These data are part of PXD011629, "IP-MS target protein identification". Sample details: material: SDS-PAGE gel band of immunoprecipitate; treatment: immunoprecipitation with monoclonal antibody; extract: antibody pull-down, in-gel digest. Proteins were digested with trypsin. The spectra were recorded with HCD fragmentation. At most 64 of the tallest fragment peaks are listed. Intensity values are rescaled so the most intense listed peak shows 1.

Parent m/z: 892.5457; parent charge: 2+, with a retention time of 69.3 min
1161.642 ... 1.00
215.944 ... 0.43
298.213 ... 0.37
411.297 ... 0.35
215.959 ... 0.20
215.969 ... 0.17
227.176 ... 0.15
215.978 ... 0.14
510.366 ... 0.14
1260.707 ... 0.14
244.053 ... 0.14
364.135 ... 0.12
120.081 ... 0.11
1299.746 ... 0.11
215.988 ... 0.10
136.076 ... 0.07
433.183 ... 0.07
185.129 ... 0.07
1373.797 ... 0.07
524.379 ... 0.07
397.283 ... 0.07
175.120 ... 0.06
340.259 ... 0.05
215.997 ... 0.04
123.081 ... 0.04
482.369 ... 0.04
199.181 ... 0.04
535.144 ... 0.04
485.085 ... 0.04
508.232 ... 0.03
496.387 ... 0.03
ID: ALLLLVPAFLLIGW(diox)GR
How sure: 0.35
Observed mass: 1783.077 Da
Explained peaks:
1161.642 ... 1.00 "y10"
215.944 ... 0.43 "?"
298.213 ... 0.37 "b3"
411.297 ... 0.35 "b4"
215.959 ... 0.20 "?"
215.969 ... 0.17 "?"
227.176 ... 0.15 "int(LL)"
215.978 ... 0.14 "?"
510.366 ... 0.14 "?"
1260.707 ... 0.14 "y11"
244.053 ... 0.14 "?"
364.135 ... 0.12 "?"
120.081 ... 0.11 "immonium F"
1299.746 ... 0.11 "?"
215.988 ... 0.10 "?"
136.076 ... 0.07 "?"
433.183 ... 0.07 "y3-17"
185.129 ... 0.07 "b2"
1373.797 ... 0.07 "y12"
524.379 ... 0.07 "b5"
397.283 ... 0.07 "int(LLIG)"
175.120 ... 0.06 "y1"
340.259 ... 0.05 "int(LLL)"
215.997 ... 0.04 "?"
123.081 ... 0.04 "?"
482.369 ... 0.04 "?"
199.181 ... 0.04 "int(LL-28)"
535.144 ... 0.04 "?"
485.085 ... 0.04 "?"
508.232 ... 0.03 "?"
496.387 ... 0.03 "a5"